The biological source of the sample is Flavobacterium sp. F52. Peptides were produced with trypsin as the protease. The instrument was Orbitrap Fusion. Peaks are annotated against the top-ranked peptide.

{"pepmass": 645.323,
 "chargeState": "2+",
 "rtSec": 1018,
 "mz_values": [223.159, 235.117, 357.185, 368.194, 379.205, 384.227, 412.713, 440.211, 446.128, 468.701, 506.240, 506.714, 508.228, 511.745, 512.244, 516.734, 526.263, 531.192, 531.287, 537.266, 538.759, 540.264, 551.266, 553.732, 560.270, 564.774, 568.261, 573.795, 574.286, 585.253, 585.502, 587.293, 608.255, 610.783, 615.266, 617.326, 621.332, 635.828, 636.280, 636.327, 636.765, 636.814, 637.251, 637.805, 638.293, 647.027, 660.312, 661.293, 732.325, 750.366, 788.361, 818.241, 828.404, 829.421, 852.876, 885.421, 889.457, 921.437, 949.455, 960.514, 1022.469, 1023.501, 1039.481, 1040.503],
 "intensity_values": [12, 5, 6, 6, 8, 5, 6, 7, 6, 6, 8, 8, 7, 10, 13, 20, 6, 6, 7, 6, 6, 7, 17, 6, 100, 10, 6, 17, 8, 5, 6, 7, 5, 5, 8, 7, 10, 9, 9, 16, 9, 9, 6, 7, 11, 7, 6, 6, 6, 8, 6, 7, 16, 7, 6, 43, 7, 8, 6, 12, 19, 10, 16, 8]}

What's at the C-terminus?
Arginine [R].

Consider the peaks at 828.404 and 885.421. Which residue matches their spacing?
A difference of 57.017 is observed; it matches glycine (G), residue mass 57.021.

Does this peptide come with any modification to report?
No modifications to list.

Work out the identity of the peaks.
y4+: 506.24
y10++: 511.75
y10++ M+1: 512.24
y11-H2O++: 551.27
y11++: 560.27
prec-H2O++: 636.33
prec-NH3++: 636.81
y6+: 660.31
y8+: 828.40
y9+: 885.42
y10+: 1022.47

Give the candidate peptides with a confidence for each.
  GIPHGPAPGAMER: 90%
  HIQELEETYK: 5%
More than one peptide fits the precursor and some of the fragments.

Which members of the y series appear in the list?
y4, y6, y8, y9, y10 and y11.

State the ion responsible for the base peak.
Peak m/z 560.270 -> y11++: the last 11 residues (PHGPAPGAMER), charge 2+.